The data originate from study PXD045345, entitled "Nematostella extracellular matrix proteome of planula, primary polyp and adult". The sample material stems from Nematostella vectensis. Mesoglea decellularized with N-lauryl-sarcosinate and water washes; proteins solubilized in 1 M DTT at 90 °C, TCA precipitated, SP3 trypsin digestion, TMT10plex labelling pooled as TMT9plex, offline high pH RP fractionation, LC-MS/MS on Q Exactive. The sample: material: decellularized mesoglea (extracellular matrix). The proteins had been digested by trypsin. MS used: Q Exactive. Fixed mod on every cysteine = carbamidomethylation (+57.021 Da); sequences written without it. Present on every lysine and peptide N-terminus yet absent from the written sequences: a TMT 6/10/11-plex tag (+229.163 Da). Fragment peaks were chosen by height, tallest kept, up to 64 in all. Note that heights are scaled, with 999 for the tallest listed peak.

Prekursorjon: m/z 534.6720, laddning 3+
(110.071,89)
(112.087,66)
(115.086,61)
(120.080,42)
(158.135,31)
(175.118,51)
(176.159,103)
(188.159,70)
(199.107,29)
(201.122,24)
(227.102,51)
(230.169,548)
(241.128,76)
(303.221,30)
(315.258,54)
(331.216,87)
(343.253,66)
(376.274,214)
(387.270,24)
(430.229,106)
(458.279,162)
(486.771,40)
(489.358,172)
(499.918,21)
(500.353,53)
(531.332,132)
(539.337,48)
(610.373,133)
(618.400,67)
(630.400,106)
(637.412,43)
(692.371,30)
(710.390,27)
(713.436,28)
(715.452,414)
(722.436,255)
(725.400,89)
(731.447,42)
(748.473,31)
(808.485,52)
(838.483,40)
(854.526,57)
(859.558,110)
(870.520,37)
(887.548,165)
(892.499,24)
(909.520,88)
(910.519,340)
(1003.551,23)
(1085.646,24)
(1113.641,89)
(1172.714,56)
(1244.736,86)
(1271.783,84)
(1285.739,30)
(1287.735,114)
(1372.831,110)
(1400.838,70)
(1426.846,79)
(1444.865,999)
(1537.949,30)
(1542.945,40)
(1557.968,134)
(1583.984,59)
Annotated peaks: immonium R-17 = 112.087, cleaved tag = 230.169, a1 = 303.221, b1 = 331.216, y1 = 376.274, y2 = 489.358, b3 = 531.332, y3 = 618.400, b4 = 630.400, b5-18 = 713.436, y4 = 715.452, b5 = 731.447, y5-17 = 854.526, a6 = 859.558, b6-17 = 870.520, b6 = 887.548, a8 = 1085.646, b8 = 1113.641, y8 = 1172.714, y9 = 1271.783
Peptide call: TVTVTRPELK (confidence 99%)
Calculated mass: 1600.9918 Da
Error: +1.5 ppm
Bonds covered: 9 of 9
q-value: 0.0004
Source protein: Uncharacterized protein (NEMVEDRAFT_v1g246930, A7SRF9)
Stretches of unproven order: none